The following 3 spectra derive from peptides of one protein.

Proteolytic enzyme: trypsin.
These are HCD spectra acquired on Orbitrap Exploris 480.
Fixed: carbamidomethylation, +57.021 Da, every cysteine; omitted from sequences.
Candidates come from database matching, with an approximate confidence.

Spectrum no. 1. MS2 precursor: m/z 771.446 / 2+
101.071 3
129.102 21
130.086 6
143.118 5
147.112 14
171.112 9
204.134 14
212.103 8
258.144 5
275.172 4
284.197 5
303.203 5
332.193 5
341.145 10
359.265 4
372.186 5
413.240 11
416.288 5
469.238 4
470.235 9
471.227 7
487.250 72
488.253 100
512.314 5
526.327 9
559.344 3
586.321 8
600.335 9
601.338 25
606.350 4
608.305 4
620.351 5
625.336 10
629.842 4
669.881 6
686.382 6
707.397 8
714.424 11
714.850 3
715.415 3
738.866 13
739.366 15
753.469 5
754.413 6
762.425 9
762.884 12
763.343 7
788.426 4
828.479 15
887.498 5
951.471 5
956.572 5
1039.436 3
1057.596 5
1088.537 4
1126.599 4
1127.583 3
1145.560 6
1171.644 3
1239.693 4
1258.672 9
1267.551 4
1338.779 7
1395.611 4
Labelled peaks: 147.112 y1 +K, 204.134 y2 +G, 303.203 y3 +V, 416.288 y4 +L, 828.479 y8, 956.572 y9 +K, 707.397 y14²⁺, 372.186 b4, 586.321 b6 +TL, 714.424 b7 +K, 1126.599 b11, 1239.693 b12 +L, 620.351 b12²⁺, 1338.779 b13 +V, 669.881 b13²⁺, 129.102 y1-H2O, 130.086 y1-NH3, 526.327 y10-H2O²⁺
Candidates:
* KGGETLKPSIDLVGK	confident

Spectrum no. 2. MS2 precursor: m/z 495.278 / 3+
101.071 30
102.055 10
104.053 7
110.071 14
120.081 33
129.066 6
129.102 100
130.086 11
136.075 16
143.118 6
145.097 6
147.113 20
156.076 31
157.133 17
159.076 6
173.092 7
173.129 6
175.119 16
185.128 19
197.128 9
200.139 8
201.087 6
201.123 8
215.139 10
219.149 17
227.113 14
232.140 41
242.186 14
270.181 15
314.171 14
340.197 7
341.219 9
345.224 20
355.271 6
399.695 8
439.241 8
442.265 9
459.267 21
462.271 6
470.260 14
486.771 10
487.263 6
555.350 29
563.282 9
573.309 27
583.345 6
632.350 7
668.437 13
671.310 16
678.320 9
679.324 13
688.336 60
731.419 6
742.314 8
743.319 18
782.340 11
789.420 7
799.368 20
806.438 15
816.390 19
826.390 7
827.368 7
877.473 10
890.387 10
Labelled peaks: 175.119 y1 +R, 232.140 y2 +G, 345.224 y3 +I, 459.267 y4 +N, 573.309 y5 +N, 688.336 y6 +D, 816.390 y7 +Q, 242.186 b2 +IK, 355.271 b3 +I, 555.350 b5 +AE, 668.437 b6 +I, 671.310 y6-NH3, 799.368 y7-NH3, 399.695 y7-H2O²⁺, 314.171 IAE internal, 442.265 KIAE internal, 101.071 immonium Q, 102.055 immonium E
Candidates:
* IKIAEIQDNNIGR	confident

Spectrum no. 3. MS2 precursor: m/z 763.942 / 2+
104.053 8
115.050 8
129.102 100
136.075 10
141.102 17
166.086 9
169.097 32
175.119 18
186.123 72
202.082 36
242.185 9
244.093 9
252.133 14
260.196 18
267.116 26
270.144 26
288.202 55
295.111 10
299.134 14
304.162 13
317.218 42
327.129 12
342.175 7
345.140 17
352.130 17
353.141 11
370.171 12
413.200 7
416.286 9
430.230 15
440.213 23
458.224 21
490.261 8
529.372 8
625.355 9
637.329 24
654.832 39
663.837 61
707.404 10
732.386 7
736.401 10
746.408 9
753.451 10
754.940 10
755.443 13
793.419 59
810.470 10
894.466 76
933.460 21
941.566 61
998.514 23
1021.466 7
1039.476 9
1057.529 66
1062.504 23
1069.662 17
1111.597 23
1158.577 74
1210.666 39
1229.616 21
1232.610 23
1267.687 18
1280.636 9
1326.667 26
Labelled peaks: 260.196 y2 +KI, 317.218 y3 +G, 416.286 y4 +V, 529.372 y5 +L, 941.566 y9, 1069.662 y10 +K, 115.050 b2 +GG, 244.093 b3 +E, 345.140 b4 +T, 458.224 b5 +L, 998.514 b10, 1111.597 b11 +L, 1210.666 b12 +V, 1267.687 b13 +G, 242.185 y2-H2O, 327.129 b4-H2O, 440.213 b5-H2O, 430.230 a5, 754.940 p-H2O²⁺, 413.200 PSID internal, 625.355 PSIDLV internal, 755.443 p-H2O²⁺+i
Candidates:
* GGETLKPSIDLVGKI	confident
Looks chimeric with: SNPATYTGVFSDIR, charge 2, m/z 764.37; its peaks: 175.119 y1, 202.082 b2, 288.202 y2, 299.134 b3, 370.171 b4, 490.261 y4, 637.329 y5, 736.401 y6, 793.419 y7, 894.466 y8, 1057.529 y9, 1158.577 y10, 1229.616 y11, 1326.667 y12

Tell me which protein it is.
Alkyl hydroperoxide reductase C (ahpC, A0A6N2WYC5, Bacteroides intestinalis).

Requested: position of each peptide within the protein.
IKIAEIQDNNIGR (132-144), KGGETLKPSIDLVGK (173-187), GGETLKPSIDLVGKI (174-188).

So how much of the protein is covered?
29 of the 188 residues, or 15%.